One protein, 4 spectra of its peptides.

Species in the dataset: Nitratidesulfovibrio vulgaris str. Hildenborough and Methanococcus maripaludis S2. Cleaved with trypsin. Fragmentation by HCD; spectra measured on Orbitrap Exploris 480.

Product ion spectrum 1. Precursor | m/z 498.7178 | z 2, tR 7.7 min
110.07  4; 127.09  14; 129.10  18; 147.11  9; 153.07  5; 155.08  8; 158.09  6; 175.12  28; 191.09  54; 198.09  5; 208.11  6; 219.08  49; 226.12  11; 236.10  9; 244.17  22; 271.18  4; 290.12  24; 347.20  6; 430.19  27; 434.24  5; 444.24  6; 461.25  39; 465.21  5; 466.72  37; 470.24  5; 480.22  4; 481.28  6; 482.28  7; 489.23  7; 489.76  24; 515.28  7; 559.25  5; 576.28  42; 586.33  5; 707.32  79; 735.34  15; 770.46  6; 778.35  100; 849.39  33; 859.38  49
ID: M[Oxidation]AAMDNATR (prob. 99%)
Ion assignments: b2-CH4SO = 155.08 | y1-NH3 = 158.09 | y1 = 175.12 | a2 = 191.09 | b2 = 219.08 | b3-CH4SO = 226.12 | b3 = 290.12 | y3 = 347.20 | y4 = 461.25 | precursor-CH4SO²⁺ = 466.72 | y5-NH3 = 559.25 | y5 = 576.28 | y6 = 707.32 | y7 = 778.35 | y8 = 849.39

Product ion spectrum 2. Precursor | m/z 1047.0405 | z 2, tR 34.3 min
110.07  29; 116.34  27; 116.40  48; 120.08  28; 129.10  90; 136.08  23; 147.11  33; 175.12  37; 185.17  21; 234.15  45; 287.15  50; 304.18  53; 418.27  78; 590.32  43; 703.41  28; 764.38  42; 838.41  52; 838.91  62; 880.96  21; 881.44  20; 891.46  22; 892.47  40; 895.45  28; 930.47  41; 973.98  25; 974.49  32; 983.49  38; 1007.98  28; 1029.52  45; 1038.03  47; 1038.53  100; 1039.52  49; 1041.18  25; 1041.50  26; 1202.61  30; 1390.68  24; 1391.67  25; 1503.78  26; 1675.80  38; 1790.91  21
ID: FRPYAEKFYGMLGDLASK (prob. 95%)
Ion assignments: immonium F = 120.08 | y1-H2O = 129.10 | immonium Y = 136.08 | y1 = 147.11 | y2 = 234.15 | b2-NH3 = 287.15 | b2 = 304.18 | y4 = 418.27 | y6 = 590.32 | y7 = 703.41 | b6 = 764.38 | b14²⁺ = 838.41 | b14²⁺ iso1 = 838.91 | y9 = 891.46 | b7 = 892.47 | y16²⁺ = 895.45 | b16²⁺ = 930.47 | b17²⁺ = 973.98 | b17²⁺ iso1 = 974.49 | precursor-H2O²⁺ = 1038.03 | precursor-NH3²⁺ = 1038.53 | b9 = 1202.61 | b11 = 1390.68 | b14 = 1675.80

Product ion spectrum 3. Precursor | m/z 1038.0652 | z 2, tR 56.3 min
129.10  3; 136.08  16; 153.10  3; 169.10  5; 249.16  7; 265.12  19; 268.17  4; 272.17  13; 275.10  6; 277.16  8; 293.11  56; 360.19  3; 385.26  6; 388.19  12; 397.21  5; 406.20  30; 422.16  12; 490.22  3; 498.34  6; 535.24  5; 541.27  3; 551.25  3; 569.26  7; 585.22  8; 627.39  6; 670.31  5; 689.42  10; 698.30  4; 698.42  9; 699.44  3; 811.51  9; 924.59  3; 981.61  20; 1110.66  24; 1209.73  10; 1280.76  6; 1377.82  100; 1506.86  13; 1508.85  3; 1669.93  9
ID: EYIYEPAVEGLLAELLPR (prob. 99%)
Ion assignments: immonium Y = 136.08 | internal-PA = 169.10 | internal-YI-CO = 249.16 | a2 = 265.12 | internal-PAV = 268.17 | y2 = 272.17 | b2-H2O = 275.10 | internal-YI = 277.16 | b2 = 293.11 | y3 = 385.26 | b3-H2O = 388.19 | internal-EPAV = 397.21 | b3 = 406.20 | y4 = 498.34 | a4 = 541.27 | b4-H2O = 551.25 | b4 = 569.26 | y5 = 627.39 | a5 = 670.31 | y13²⁺ = 689.42 | b5 = 698.30 | y6 = 698.42 | y7 = 811.51 | y8 = 924.59 | y9 = 981.61 | y10 = 1110.66 | y11 = 1209.73 | y12 = 1280.76 | y13 = 1377.82 | y14 = 1506.86 | y15 = 1669.93

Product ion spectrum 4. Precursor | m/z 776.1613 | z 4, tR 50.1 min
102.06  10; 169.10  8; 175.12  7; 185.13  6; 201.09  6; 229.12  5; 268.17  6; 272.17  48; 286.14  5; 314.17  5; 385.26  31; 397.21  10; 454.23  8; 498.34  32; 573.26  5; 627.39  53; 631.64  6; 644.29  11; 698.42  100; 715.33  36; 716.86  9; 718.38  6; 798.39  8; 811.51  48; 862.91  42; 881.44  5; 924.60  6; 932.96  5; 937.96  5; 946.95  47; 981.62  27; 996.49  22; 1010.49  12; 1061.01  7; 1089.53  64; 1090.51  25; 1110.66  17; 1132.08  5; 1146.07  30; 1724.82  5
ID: KDEAEAAPSKEYIYEPAVEGLLAELLPR (prob. 99%)
Ion assignments: immonium E = 102.06 | internal-AP = 169.10 | y1 = 175.12 | internal-LA = 185.13 | internal-EA = 201.09 | internal-VE = 229.12 | internal-PAV = 268.17 | y2 = 272.17 | internal-VEG = 286.14 | internal-LAE = 314.17 | y3 = 385.26 | internal-EPAV = 397.21 | internal-PAVEG = 454.23 | y4 = 498.34 | b5 = 573.26 | y5 = 627.39 | b17³⁺ = 631.64 | b6 = 644.29 | y6 = 698.42 | b7 = 715.33 | b13²⁺ = 716.86 | internal-PSKEYI = 718.38 | b14²⁺ = 798.39 | y7 = 811.51 | b15²⁺ = 862.91 | b17-H2O²⁺ = 937.96 | b17²⁺ = 946.95 | y9 = 981.62 | b18²⁺ = 996.49 | b10-NH3 = 1010.49 | b19²⁺ = 1061.01 | b20²⁺ = 1089.53 | y10 = 1110.66 | b21²⁺ = 1146.07 | b15 = 1724.82

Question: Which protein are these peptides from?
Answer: ATP synthase gamma chain (atpG, Q72E03, Nitratidesulfovibrio vulgaris).

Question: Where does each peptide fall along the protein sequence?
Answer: FRPYAEKFYGMLGDLASK (42-59), KDEAEAAPSKEYIYEPAVEGLLAELLPR (197-224), EYIYEPAVEGLLAELLPR (207-224), MAAMDNATR (246-254).

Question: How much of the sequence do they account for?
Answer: 55/291 residues (19%).